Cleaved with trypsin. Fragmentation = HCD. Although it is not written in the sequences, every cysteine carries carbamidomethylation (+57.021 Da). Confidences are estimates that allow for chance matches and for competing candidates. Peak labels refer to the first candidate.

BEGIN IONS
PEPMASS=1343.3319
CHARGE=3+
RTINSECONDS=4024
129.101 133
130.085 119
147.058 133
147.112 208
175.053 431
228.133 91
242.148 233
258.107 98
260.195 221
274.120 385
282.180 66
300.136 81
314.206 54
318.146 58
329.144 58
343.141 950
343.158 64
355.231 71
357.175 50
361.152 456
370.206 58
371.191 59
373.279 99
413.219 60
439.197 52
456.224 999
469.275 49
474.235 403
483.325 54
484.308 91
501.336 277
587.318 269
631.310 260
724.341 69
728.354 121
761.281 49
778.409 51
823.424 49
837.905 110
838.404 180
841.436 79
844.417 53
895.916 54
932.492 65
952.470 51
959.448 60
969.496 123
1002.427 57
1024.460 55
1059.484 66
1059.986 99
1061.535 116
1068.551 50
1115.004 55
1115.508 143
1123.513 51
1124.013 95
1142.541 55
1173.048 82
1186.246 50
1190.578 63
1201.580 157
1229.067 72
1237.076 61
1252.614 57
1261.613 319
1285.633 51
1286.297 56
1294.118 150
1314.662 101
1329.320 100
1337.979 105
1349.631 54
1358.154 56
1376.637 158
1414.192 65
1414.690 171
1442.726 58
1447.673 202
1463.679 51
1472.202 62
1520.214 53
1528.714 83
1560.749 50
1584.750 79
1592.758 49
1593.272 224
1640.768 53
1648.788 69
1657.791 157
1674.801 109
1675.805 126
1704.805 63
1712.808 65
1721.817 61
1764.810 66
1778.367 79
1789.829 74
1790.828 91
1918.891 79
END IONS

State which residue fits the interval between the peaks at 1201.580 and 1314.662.
Subtraction gives 113.082, which matches the residue mass of leucine or isoleucine (L/I) (113.084).

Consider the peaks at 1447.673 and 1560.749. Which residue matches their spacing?
It works out to 113.076, which fits leucine or isoleucine (L/I) (residue mass 113.084).

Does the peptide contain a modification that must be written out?
Modified: yes (carbamylation on the N-terminus).

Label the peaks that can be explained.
[(456.224, "b4-H2O"), (343.141, "b3-H2O"), (361.152, "b3"), (175.053, "b1"), (474.235, "b4"), (274.120, "b2"), (1261.613, "y10"), (501.336, "y4"), (587.318, "b5"), (631.310, "y10(2+)"), (242.148, "internal LQ"), (260.195, "y2"), (147.112, "y1"), (1447.673, "y12"), (838.404, "y14(2+)+i"), (1414.690, "y24(2+)+i"), (1376.637, "y11"), (1201.580, "b10"), (1115.508, "y19-NH3(2+)+i"), (129.101, "y1-H2O"), (147.058, "a1"), (1675.805, "y14+i"), (130.085, "y1-NH3"), (1061.535, "y8"), (837.905, "y14(2+)"), (1674.801, "y14"), (1314.662, "b11"), (373.279, "y3"), (1059.986, "y18(2+)+i"), (258.107, "internal QE"), (1124.013, "y19(2+)+i"), (484.308, "y4-NH3"), (228.133, "internal QV"), (1790.828, "y15+i"), (1528.714, "y26(2+)"), (1173.048, "y20(2+)"), (1789.829, "y15"), (355.231, "internal LLQ"), (724.341, "y12(2+)"), (1648.788, "y28-NH3(2+)"), (1059.484, "y18(2+)"), (932.492, "y7"), (1414.192, "y24(2+)"), (1712.808, "y29-NH3(2+)"), (343.158, "internal NDL"), (1190.578, "y9"), (1237.076, "y21(2+)"), (959.448, "y16(2+)"), (371.191, "internal LQE"), (329.144, "internal QAE"), (1442.726, "b12"), (370.206, "internal QLQ"), (1115.004, "y19-NH3(2+)"), (314.206, "internal SLL"), (483.325, "y4-H2O"), (844.417, "b7"), (1520.214, "y26-NH3(2+)"), (778.409, "b13(2+)"), (1123.513, "y19(2+)"), (357.175, "internal DLQ"), (1560.749, "y13"), (1068.551, "b9-H2O"), (1592.758, "y27(2+)"), (469.275, "internal QLQV")]

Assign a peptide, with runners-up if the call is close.
[+43.0058]-MVSLLQEKNDLQLQVQAEQDNLADAEERCDQLIK
Est. probability: 0.99

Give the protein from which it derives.
Myosin-7 (MYH7, P12883), residues 877 to 910.

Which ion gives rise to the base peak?
Identity of m/z 456.224: b4-H2O - the first 4 residues (MVSL), charge 1+ after loss of water.